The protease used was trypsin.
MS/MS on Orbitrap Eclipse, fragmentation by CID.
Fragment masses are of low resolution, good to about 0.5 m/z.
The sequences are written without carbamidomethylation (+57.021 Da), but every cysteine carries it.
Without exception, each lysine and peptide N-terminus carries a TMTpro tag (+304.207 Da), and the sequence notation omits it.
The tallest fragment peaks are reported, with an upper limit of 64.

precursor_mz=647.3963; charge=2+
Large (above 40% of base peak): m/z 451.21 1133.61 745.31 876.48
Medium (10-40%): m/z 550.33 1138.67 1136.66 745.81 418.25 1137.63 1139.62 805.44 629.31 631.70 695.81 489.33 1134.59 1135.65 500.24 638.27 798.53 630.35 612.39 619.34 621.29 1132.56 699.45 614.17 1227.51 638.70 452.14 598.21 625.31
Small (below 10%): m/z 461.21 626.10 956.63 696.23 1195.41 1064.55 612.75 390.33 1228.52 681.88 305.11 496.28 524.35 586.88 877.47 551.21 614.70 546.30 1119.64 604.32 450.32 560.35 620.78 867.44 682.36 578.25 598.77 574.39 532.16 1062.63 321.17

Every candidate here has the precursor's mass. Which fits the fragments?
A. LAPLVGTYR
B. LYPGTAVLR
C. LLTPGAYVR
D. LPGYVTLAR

The answer is A. Matched b and y ions by option: 10 for A, 3 for B, 3 for C and 4 for D.

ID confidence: very high
Fragment annotation: 321.17: y2-NH3; 390.33: a1; 418.25: b1; 461.21: a2; 489.33: b2; 496.28: y4; 578.25: y5-NH3; 638.27: p-H2O++; 699.45: b4; 798.53: b5; 805.44: y7; 876.48: y8; 877.47: y8 iso1; 956.63: b7; 1119.64: b8